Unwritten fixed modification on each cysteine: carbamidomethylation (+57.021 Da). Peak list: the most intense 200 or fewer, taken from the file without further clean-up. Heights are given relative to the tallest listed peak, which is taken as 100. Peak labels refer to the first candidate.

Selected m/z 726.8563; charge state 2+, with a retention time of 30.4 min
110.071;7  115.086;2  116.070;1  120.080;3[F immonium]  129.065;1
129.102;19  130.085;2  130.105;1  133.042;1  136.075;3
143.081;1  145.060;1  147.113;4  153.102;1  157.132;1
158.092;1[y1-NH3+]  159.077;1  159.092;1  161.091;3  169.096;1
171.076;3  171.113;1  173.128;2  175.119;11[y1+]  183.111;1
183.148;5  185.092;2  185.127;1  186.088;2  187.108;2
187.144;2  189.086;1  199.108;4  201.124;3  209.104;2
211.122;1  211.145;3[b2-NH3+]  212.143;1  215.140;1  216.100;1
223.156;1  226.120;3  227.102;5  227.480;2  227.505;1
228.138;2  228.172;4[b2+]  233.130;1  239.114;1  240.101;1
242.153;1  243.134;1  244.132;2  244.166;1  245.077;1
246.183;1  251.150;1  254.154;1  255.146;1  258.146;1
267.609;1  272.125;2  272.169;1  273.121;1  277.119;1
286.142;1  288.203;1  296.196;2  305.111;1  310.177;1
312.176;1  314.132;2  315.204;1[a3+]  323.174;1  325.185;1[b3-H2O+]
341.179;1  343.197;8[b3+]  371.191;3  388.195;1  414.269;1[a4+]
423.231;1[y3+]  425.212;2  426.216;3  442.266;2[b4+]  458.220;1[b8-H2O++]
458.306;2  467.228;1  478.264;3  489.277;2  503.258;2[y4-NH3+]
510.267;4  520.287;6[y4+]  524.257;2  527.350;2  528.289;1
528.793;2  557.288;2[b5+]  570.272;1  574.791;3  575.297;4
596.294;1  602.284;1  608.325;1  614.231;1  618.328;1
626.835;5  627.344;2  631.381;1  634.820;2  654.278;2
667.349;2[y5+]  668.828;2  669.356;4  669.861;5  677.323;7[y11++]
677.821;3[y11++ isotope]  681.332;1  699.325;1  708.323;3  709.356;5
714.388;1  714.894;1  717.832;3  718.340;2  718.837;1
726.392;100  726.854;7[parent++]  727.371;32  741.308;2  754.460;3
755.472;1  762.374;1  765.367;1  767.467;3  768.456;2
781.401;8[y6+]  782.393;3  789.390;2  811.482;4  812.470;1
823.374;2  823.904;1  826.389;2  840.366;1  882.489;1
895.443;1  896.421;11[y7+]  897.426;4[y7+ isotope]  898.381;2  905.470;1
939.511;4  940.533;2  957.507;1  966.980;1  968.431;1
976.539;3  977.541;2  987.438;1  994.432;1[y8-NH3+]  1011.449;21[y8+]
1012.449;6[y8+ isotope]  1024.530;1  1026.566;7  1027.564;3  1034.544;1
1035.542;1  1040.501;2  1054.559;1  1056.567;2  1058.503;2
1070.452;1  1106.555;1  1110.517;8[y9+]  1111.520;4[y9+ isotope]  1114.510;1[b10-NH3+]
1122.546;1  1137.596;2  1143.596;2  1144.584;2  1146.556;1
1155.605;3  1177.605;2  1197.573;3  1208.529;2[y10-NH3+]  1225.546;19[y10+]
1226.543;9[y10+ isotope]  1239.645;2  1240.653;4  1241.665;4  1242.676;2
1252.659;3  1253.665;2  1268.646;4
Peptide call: VKDVN[+0.9840]DNFPTFR
Conf.: firm, 99%
PTMs: deamidation on N5 | Elemental formula: C65H97N17O21 | Share of listed intensity explained: 26% | Cleavages seen: 10 of 11 | Neutral mass: 1451.698 Da

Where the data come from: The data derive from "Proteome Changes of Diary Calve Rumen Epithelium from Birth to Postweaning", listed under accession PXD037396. Organism: Bos taurus. Sample details: strain: Holstein; material: rumen epithelium. The digestion used trypsin. Mass spectrometer Q Exactive HF, fragmentation HCD.